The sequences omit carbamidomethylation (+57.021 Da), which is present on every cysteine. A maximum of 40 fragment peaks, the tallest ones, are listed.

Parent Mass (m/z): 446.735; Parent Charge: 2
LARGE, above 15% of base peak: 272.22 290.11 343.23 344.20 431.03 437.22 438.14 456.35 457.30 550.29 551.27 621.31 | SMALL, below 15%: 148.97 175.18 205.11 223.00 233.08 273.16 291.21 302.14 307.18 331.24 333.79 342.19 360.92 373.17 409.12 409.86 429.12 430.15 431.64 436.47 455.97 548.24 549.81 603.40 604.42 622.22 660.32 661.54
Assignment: [+27.9949]-GFGFIAPR (probable)
Mods: formylation on the N-terminus | Molecular formula: C43H61N11O10 | Matched intensity: 72% | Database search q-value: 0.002 | Source protein: CSD domain-containing protein (AB1Y20_005265, A0AB34J5C2) | Position in protein: 115-122 | Precursor neutral mass: 891.455 Da
Peaks accounted for: {"y1": 175.18, "a2": 205.11, "b2": 233.08, "y2": 272.22, "b3": 290.11, "y3": 343.23, "b4": 437.22, "b4 13C": 438.14, "y4": 456.35, "y4 13C": 457.30, "b5": 550.29, "b5 13C": 551.27, "b6": 621.31, "b6 13C": 622.22, "y6": 660.32}

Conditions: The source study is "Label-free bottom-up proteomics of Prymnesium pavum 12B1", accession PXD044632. The sample is from Prymnesium parvum. Sample details: strain: 12B1; material: lyophilized cell pellet; extract: tryptic peptides (urea/SDS lysate). The digest was prepared with trypsin. Note that the data were acquired on Orbitrap Fusion with CID fragmentation. Low-resolution MS/MS; allow 0.5 m/z on fragment masses.